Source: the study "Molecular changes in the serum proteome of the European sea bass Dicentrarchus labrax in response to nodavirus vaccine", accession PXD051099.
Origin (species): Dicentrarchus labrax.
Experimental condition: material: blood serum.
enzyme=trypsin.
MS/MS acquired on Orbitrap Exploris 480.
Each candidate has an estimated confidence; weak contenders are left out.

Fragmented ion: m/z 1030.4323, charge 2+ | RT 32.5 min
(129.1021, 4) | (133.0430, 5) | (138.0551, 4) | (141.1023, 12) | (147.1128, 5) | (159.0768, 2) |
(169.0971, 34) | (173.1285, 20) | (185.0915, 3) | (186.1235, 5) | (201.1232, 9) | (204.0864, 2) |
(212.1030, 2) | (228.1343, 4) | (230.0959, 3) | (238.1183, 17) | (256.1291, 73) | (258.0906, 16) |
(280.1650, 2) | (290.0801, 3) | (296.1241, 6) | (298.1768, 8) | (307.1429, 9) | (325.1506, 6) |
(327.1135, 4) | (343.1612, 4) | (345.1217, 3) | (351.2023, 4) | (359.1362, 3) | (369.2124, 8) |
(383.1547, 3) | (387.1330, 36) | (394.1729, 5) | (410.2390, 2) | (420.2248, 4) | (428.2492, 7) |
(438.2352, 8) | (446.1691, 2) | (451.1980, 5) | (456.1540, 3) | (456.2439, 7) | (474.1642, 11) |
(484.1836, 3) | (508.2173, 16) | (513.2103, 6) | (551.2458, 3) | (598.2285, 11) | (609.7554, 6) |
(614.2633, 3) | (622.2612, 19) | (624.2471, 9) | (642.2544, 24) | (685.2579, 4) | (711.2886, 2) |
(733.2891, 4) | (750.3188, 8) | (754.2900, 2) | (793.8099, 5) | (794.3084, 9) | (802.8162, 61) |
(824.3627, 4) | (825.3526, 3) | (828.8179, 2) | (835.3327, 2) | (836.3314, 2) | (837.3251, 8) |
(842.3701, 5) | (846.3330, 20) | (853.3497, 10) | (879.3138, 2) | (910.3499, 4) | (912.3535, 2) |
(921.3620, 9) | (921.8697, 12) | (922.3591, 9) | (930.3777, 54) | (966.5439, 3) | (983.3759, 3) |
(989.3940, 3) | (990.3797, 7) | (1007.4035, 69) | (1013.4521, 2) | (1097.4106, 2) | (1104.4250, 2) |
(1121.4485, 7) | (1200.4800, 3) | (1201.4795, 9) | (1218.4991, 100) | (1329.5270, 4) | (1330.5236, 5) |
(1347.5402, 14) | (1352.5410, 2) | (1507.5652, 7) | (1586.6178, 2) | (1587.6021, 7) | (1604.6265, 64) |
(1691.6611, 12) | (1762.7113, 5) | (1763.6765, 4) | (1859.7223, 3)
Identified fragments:
ion	m/z
y11	1218.4991
internal PAS	256.1291
y9	1007.4035
y14	1604.6265
y14++	802.8162
y17++	930.3777
internal PC(cam)E	387.1330
internal PA	169.0971
internal PASPC(cam)E	642.2544
a2	173.1285
y15++	846.3330
y6	622.2612
internal PAS-H2O	238.1183
internal PC(cam)	258.0906
y5	508.2173
y12	1347.5402
y17-NH3++	921.8697
y15	1691.6611
internal PA-CO	141.1023
internal SPC(cam)E	474.1642
internal PC(cam)EPN	598.2285
y2	307.1429
y11-NH3	1201.4795
y14-NH3++	794.3084
b2	201.1232
b3	298.1768
b5-H2O	438.2352
y15-H2O++	837.3251
y7	750.3188
b4	369.2124
y9-NH3	990.3797
a5	428.2492
y10	1121.4485
b5	456.2439
y13	1507.5652
y14-NH3	1587.6021
y11++	609.7554
internal PASPC(cam)	513.2103
imm(C(cam))	133.0430
y3	394.1729
y14-H2O++	793.8099
y4	451.1980
y12-NH3	1330.5236
b8	842.3701
y1	147.1128
y7-NH3	733.2891
b4-H2O	351.2023
y12-H2O	1329.5270
y8	910.3499
y1-H2O	129.1021
internal SPC(cam)-H2O	327.1135
b8-H2O	824.3627
internal PC(cam)-CO	230.0959
y9-H2O	989.3940
y11-H2O	1200.4800
internal C(cam)E	290.0801
internal PC(cam)EP	484.1836
internal SP	185.0915
internal SPC(cam)	345.1217
y13++	754.2900
y14-H2O	1586.6178
internal PNPC(cam)QN	711.2886
y10-NH3	1104.4250
b3-H2O	280.1650
internal PN	212.1030
internal AS	159.0768
Match: SLPASPC(cam)EPNPC(cam)QNGGSC(cam)K (prob. 99%)
Mods: carbamidomethylation on C7, carbamidomethylation on C12 and carbamidomethylation on C18 | Theoretical neutral mass: 2058.8557 Da | Intensity explained: 87% | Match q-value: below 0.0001 | Neutral mass: 2058.850 Da